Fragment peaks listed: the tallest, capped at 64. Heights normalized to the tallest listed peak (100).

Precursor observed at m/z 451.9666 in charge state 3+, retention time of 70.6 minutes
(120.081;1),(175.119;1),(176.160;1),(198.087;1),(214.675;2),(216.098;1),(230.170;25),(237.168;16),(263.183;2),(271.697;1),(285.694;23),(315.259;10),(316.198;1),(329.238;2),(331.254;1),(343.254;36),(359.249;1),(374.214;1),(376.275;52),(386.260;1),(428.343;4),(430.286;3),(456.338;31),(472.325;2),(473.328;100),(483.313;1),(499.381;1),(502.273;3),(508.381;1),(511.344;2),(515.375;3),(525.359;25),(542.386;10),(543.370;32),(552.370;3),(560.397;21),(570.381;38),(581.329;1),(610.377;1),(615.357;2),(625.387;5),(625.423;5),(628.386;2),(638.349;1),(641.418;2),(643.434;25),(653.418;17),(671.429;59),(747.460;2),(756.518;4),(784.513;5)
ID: [TMT6plex]-LISQIPPK[TMT6plex]
Confidence in the match: high, 99%
Modifications: a TMT 6/10/11-plex tag on the N-terminus and a TMT 6/10/11-plex tag on K8 | Cleavages seen: 7 of 7 | Source protein: Proline dehydrogenase 1, mitochondrial (slgA, Q04499) | Species: Drosophila melanogaster | Observed mass: 1352.878 Da
Interpreted peaks: 473.33: y2 | 671.43: b4 | 376.28: y1 | 570.38: y3 | 343.25: b1 | 543.37: b3 | 456.34: b2 | 230.17: tag ion | 643.43: a4 | 525.36: b3-H2O | 285.69: y3^2 | 653.42: b4-H2O | 237.17: y2^2 | 315.26: a1 | 784.51: b5 | 428.34: a2 | 756.52: a5 | 552.37: y3-H2O | 515.38: a3 | 359.25: y1-NH3 | 198.09: int(SQ-H2O) | 216.10: int(SQ)

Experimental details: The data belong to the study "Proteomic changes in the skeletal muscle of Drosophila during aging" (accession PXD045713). Source species: Drosophila melanogaster. The sample: run type: fraction series; strain: w1118; material: thorax (skeletal muscle), male; mixed conditions: age 1 week and 8 weeks; fraction: 11. Protease used: trypsin. The instrument was Orbitrap Fusion, and the fragmentation method was HCD.